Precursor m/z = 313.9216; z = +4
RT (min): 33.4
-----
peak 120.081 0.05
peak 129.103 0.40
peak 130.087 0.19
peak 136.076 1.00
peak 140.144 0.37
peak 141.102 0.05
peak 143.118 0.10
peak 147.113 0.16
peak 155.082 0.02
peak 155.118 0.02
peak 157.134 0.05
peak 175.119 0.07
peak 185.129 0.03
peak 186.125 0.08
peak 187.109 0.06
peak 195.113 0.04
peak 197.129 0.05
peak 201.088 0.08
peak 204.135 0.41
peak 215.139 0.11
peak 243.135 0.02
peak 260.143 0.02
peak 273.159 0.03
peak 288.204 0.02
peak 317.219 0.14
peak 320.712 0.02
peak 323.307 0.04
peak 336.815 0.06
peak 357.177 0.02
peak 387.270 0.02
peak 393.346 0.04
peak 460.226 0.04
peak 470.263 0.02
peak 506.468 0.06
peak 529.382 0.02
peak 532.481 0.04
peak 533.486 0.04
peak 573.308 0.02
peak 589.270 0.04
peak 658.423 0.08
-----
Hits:
1. MKEIAEAYLGK	very strong
Calculated mass: 1251.6533 Da | Precursor error: +3.2 ppm | Explained intensity: 67% | Bond coverage: 5 of 10 | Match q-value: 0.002 | From protein: Heat shock cognate 71 kDa protein (HSPA8, P11142) | Location: 127-137 | Order taken from the database: M1-K2, E3-A5, E6-Y8
Matched peaks: 147.113 y1 | 204.135 y2 | 317.219 y3 | 260.143 b2 | 573.308 b5 | 129.103 y1-H2O | 130.087 y1-NH3 | 186.125 y2-H2O | 187.109 y2-NH3 | 157.134 int. IA-CO | 185.129 int. IA | 201.088 int. AE | 215.139 int. EI-CO | 243.135 int. EI | 136.076 immonium Y

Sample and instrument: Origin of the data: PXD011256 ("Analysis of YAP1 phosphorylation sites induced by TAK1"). Sample organism: Homo sapiens. Recorded for this sample: strain: HEK293T; material: cells; genotype: Flag-YAP with HA-TAK1 overexpression; extract: anti-Flag immunoprecipitate (YAP). The enzyme used for digestion was trypsin. The peptide ions were fragmented by HCD; the mass spectrometer was LTQ Orbitrap Elite.